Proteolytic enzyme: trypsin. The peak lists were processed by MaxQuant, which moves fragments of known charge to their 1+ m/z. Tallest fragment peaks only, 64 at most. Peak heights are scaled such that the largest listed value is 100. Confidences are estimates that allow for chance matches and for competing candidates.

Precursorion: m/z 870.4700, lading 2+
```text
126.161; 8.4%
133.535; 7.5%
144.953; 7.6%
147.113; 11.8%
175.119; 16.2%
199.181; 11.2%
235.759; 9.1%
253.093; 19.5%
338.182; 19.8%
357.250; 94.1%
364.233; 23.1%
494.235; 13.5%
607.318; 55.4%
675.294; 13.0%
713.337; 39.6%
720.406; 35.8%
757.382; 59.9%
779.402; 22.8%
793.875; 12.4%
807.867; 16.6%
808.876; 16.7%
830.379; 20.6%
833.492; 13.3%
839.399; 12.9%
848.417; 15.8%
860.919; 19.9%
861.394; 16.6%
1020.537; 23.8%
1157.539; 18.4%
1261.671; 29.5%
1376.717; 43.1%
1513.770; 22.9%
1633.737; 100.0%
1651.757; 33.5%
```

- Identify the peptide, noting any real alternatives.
  LIHDQIIQYSGDPLK (very strong, 99%)

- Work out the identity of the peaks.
  y1: 147.113
y3: 357.250
y7: 779.402
y9: 1020.537
y11: 1261.671
y12: 1376.717
y13: 1513.770
y13^2+: 757.382
b3: 364.233
b5: 607.318
b6: 720.406
b7: 833.492
a2: 199.181
internal HD: 253.093
internal IHDQ: 494.235